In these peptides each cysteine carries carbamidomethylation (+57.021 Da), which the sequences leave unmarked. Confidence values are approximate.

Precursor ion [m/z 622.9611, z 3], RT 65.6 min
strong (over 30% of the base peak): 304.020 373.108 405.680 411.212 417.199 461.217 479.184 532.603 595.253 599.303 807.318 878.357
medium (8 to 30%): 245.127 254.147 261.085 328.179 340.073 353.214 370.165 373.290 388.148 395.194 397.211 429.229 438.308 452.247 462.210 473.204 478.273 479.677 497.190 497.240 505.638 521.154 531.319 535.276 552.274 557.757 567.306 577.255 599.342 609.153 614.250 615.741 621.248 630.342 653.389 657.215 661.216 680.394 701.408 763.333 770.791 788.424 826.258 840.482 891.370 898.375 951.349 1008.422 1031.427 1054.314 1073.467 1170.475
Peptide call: GLTVIDVYQAWCGPCK - 0.90
PTMs: only the fixed ones
Precursor error: -10.1 ppm
Measured neutral mass: 1865.861 Da
Fragment matches: {"b3-18": 254.147, "b4-18": 353.214, "y4": 461.217, "b6": 599.342, "y5": 621.248, "b7-18": 680.394, "y6": 807.318, "y7": 878.357}

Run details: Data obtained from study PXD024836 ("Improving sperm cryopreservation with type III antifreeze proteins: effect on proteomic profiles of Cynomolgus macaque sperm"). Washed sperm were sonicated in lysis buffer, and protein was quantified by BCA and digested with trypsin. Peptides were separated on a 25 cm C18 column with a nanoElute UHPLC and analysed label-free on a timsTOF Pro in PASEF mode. Sample details: organism: Macaca fascicularis; material: sperm. Proteolysis: trypsin. Acquisition instrument: timsTOF Pro.